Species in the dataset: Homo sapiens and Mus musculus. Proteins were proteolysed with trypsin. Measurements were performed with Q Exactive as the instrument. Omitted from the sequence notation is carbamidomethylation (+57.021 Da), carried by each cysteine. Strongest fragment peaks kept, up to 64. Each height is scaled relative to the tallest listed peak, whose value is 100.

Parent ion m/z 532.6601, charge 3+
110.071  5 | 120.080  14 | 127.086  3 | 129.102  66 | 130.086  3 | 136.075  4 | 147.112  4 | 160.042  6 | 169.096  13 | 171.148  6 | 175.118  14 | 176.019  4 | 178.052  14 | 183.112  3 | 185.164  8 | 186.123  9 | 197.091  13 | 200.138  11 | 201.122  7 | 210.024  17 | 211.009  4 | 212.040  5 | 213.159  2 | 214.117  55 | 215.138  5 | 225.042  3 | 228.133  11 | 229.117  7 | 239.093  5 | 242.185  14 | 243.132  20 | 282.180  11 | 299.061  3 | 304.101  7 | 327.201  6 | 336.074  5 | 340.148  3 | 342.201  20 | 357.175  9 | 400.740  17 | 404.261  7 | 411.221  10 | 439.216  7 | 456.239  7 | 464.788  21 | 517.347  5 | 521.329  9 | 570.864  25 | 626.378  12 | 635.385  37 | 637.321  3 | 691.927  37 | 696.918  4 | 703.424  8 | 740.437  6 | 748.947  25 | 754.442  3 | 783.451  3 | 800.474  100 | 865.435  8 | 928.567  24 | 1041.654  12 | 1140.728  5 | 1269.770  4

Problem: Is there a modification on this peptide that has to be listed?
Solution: Nope.

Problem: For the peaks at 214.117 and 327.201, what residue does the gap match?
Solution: The gap equals 113.084 and corresponds to leucine or isoleucine (L/I), which has a residue mass of 113.084.

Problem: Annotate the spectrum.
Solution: 175.118 = y1 +R; 404.261 = y3 +TK; 517.347 = y4 +I; 703.424 = y5 +W; 800.474 = y6 +P; 400.740 = y6^2; 928.567 = y7 +K; 464.788 = y7^2; 1041.654 = y8 +I; 521.329 = y8^2; 1140.728 = y9 +V; 570.864 = y9^2; 1269.770 = y10 +E; 635.385 = y10^2; 691.927 = y11^2 +L; 748.947 = y12^2 +N; 214.117 = b2 +VN; 327.201 = b3 +L; 456.239 = b4 +E; 783.451 = y6-NH3; 626.378 = y10-H2O^2; 740.437 = y12-NH3^2; 197.091 = b2-NH3; 439.216 = b4-NH3; 186.123 = a2; 185.164 = int VI-CO; 200.138 = int NL-CO; 201.122 = int EV-CO; 213.159 = int VI; 215.138 = int IT; 228.133 = int NL; 229.117 = int EV; 242.185 = int IK; 243.132 = int LE; 342.201 = int LEV; 357.175 = int NLE

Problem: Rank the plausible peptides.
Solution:
  VNLEVIKPWITKR 99%

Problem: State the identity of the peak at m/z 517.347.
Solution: The peak at m/z 517.347 belongs to y4, i.e. the last 4 residues (ITKR), charge 1+.

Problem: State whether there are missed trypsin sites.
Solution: 1 found, after K12.